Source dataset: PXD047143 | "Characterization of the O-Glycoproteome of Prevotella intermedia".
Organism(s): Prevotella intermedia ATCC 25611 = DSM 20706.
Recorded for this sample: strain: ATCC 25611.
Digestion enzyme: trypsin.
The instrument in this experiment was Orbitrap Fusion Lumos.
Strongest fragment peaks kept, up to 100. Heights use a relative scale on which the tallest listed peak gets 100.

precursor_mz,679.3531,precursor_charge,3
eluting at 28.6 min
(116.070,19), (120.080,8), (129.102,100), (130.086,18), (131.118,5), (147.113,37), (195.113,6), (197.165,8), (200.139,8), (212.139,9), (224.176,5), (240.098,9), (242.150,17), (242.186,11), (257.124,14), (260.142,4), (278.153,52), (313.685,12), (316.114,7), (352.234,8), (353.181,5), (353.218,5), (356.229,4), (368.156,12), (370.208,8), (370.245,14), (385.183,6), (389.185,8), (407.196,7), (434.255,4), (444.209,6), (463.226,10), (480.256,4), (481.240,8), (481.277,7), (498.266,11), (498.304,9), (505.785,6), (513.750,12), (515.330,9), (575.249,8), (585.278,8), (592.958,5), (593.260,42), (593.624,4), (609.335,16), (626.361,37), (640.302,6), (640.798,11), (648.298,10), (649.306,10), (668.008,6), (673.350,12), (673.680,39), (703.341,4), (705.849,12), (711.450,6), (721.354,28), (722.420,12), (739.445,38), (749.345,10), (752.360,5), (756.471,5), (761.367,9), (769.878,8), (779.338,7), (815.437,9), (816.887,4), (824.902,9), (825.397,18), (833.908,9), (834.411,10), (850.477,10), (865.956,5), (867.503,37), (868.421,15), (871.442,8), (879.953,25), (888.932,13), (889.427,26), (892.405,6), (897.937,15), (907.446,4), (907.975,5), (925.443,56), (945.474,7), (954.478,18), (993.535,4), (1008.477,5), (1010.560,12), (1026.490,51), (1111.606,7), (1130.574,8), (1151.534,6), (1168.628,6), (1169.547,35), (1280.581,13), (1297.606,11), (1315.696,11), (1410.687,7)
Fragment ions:
120.080,imm(F)
129.102,y1-H2O
130.086,y1-NH3
147.113,y1
224.176,b2-H2O
242.150,internal LQ
242.186,b2
257.124,internal QQ
260.142,y2-H2O
278.153,y2
313.685,b5²⁺
316.114,internal GEE
352.234,b3-H2O
353.218,b3-NH3
370.208,internal LQQ
370.245,b3
385.183,internal QQQ
389.185,y3-H2O
407.196,y3
434.255,b7²⁺
444.209,internal KGEE
463.226,y8²⁺
481.277,b4-NH3
498.266,internal LQQQ
498.304,b4
505.785,b8²⁺
513.750,y9²⁺
575.249,y5-H2O
585.278,y10²⁺
593.260,y5
609.335,b5-NH3
626.361,b5
640.302,y11-H2O²⁺
640.798,y11-NH3²⁺
649.306,y11²⁺
673.350,prec-H2O³⁺
673.680,prec-NH3³⁺
703.341,y6-H2O
705.849,y12²⁺
711.450,a6
721.354,y6
722.420,b6-NH3
739.445,b6
761.367,y13-NH3²⁺
769.878,y13²⁺
815.437,b14²⁺
824.902,y14-H2O²⁺
825.397,y14-NH3²⁺
833.908,y14²⁺
834.411,y14²⁺+i
850.477,b7-NH3
867.503,b7
868.421,y7
871.442,b15-NH3²⁺
879.953,b15²⁺
888.932,y15-H2O²⁺
889.427,y15-NH3²⁺
897.937,y15²⁺
925.443,y8
945.474,b16²⁺
954.478,y16²⁺
993.535,b8-NH3
1008.477,y9-H2O
1010.560,b8
1026.490,y9
1111.606,b9
1151.534,y10-H2O
1168.628,b10
1169.547,y10
1280.581,y11-NH3
1297.606,y11
1315.696,b11
1410.687,y12
Assignment: KLQQQLQE(+14.02)TGFKGEEMK (90%)
Molecular formula: C88H146N24O29S; Theoretical neutral mass: 2035.0408 Da; Error: -1.6 ppm; Bond coverage: 15 of 16; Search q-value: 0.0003; Neutral mass: 2035.037 Da